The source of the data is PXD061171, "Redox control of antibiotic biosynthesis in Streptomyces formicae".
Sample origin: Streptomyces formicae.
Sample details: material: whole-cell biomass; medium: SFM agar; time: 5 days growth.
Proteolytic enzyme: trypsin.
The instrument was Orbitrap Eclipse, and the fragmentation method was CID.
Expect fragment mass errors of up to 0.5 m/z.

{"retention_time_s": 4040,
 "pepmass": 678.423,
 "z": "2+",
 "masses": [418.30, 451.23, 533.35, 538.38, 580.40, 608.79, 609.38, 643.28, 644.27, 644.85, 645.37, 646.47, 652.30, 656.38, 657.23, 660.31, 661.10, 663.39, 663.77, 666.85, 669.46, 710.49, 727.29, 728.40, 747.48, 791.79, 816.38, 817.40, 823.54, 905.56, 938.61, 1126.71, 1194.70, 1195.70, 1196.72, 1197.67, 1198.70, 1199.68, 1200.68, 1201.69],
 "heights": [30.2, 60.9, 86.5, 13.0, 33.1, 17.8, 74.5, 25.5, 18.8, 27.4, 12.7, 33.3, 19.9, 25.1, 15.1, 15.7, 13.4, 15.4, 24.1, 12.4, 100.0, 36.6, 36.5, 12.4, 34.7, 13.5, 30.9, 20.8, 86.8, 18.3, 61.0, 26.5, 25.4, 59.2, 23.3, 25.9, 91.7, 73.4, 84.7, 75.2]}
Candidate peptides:
#1 [TMTpro]-LDLTGTK[TMTpro] (high, 99%)
Chemical formula: C48[13C]14H108N10[15N]4O18
Theoretical neutral mass: 1354.8317 Da
Intensity explained: 41%
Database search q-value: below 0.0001
From protein: Periplasmic aromatic aldehyde oxidoreductase, iron-sulfur subunit YagT (KY5_0467c, A0A291Q1W6)
Residues: 36-42
Taxon: Streptomyces formicae
Residues whose order the peaks leave open: G5-T6
Peak assignments: b1 418.30, y1 451.23, b2 533.35, y3 609.38, b3 646.47, prec-H2O++ 669.46, y4 710.49, b4 747.48, y5 823.54, b6 905.56, y6 938.61